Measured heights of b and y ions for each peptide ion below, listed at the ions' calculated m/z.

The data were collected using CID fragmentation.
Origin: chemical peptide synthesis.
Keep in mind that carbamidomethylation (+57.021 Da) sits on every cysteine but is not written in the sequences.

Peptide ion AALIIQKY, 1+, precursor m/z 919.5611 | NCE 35
256.166 1 b3
310.176 12 y2
369.250 100 b4
438.235 26 y3
482.334 67 b5
551.319 42 y4
610.392 70 b6
664.403 21 y5
738.487 41 b7
777.487 16 y6
848.524 1 y7

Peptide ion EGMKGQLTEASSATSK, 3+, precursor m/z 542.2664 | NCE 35
234.145 5 y2
326.169 10 y7++
335.193 14 y3
372.689 10 b7++
390.690 24 y8++
406.230 29 y4
423.213 19 b8++
441.214 29 y9++
487.734 48 b9++
493.262 48 y5
497.756 14 y10++
523.253 48 b10++
566.769 14 b11++
580.294 100 y6
590.296 5 y12++
610.285 10 b12++
645.803 5 b13++
651.331 90 y7
654.344 10 y13++
696.327 5 b14++
719.864 5 y14++
739.843 5 b15++
744.371 10 b7
780.373 76 y8
845.419 10 b8
881.421 14 y9

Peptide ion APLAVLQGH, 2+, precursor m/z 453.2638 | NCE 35
156.077 7 y1
169.097 19 b2
213.098 29 y2
277.158 3 y5++
282.181 34 b3
312.677 2 y6++
341.157 17 y3
353.218 34 b4
369.219 15 y7++
417.745 100 y8++
553.309 62 y5
565.371 16 b6
624.346 63 y6
693.429 9 b7
737.430 34 y7
750.451 2 b8

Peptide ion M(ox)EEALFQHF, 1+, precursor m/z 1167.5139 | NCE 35
406.128 4 b3
431.204 11 y3
477.165 5 b4
578.272 33 y4
590.249 13 b5
691.356 21 y5
737.317 19 b6
762.393 38 y6
865.376 23 b7
891.436 28 y7
1002.435 100 b8
1020.479 13 y8

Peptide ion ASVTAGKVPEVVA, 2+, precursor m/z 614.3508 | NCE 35
189.123 3 y2
288.192 1 y3
357.711 2 b8++
359.193 4 b4
430.230 6 b5
470.759 3 b10++
485.782 3 y10++
487.251 4 b6
514.287 34 y5
520.293 67 b11++
535.316 2 y11++
569.827 100 b12++
578.832 8 y12++
714.414 38 b8
741.451 3 y7
798.472 22 y8
869.509 6 y9
940.510 5 b10
970.557 5 y10
1039.578 30 b11

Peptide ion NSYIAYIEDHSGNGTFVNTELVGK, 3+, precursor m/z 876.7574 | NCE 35
303.203 5 y3
323.692 5 y6++
365.146 14 b3
416.287 5 y4
430.248 3 y8++
478.230 8 b4
503.782 6 y9++
545.329 8 y5
549.267 14 b5
554.306 3 y10++
582.817 5 y11++
639.838 9 y12++
646.377 11 y6
647.291 5 b11++
668.349 9 y13++
675.802 6 b12++
711.865 9 y14++
712.330 15 b6
732.823 11 b13++
760.420 42 y7
761.334 28 b14++
780.394 23 y15++
811.858 60 b15++
825.414 23 b7
837.908 25 y16++
859.488 100 y8
885.392 8 b16++
902.429 25 y17++
934.926 32 b17++
954.457 9 b8
958.971 35 y18++
991.948 11 b18++
1006.557 49 y9
1040.503 65 y19++
1042.471 15 b19++
1069.484 17 b9
1076.021 51 y20++
1106.993 18 b20++
1107.604 14 y10
1132.563 68 y21++
1163.535 28 b21++
1164.626 28 y11
1206.543 14 b10
1213.069 51 b22++
1214.095 66 y22++
1241.580 12 b23++
1257.611 5 y23++
1278.669 3 y12
1293.575 9 b11
1335.690 2 y13
1350.596 8 b12
1422.722 8 y14
1464.639 5 b13
1622.708 5 b15

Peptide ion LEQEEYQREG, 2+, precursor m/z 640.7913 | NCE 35
205.082 2 y2
243.134 13 b2
326.656 2 y5++
361.183 50 y3
371.193 13 b3
455.699 2 y7++
489.242 39 y4
500.235 14 b4
519.728 48 y8++
538.754 30 b8++
584.249 8 y9++
603.275 100 b9++
629.278 20 b5
652.305 53 y5
781.348 40 y6
792.341 21 b6
910.390 42 y7
920.400 27 b7
1038.449 34 y8
1076.501 22 b8
1167.491 1 y9